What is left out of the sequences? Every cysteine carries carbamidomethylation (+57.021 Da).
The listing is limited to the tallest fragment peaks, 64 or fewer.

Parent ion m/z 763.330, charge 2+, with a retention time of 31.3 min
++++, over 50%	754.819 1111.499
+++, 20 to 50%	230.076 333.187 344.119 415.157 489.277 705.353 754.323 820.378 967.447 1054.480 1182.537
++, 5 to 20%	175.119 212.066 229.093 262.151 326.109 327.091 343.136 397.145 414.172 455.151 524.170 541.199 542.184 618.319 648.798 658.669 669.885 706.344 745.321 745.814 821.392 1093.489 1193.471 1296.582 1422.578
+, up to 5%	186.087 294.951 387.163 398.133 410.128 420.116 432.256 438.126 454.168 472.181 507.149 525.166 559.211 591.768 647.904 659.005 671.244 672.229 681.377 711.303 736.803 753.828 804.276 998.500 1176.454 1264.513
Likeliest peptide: NN(deam)NAGSFDSEGVASR
Posterior probability: 85%
Other candidates: N(deam)NNAGSFDSEGVASR, 15%
Chemical formula: C60H92N20O27
Calculated monoisotopic mass: 1524.6441 Da
Species: Homo sapiens
Residues the ladder does not order: N1-N2
Peak identities (first sequence):
175.119 y1
262.151 y2
333.187 y3
432.256 y4
489.277 y5
618.319 y6
705.353 y7
820.378 y8
967.447 y9
1054.480 y10
1111.499 y11
1182.537 y12
591.768 y12(2+)
1296.582 y13
648.798 y13(2+)
230.076 b2
344.119 b3
415.157 b4
472.181 b5
559.211 b6
1193.471 b12
1264.513 b13
1093.489 y11-H2O
212.066 b2-H2O
326.109 b3-H2O
327.091 b3-NH3
397.145 b4-H2O
398.133 b4-NH3
454.168 b5-H2O
455.151 b5-NH3
541.199 b6-H2O
542.184 b6-NH3
804.276 b8-NH3
387.163 a4
754.323 precursor-H2O(2+)
754.819 precursor-NH3(2+)
186.087 int(NA)

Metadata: Origin (species): Homo sapiens. Digestion of the proteins employed trypsin. Fragmentation method: HCD.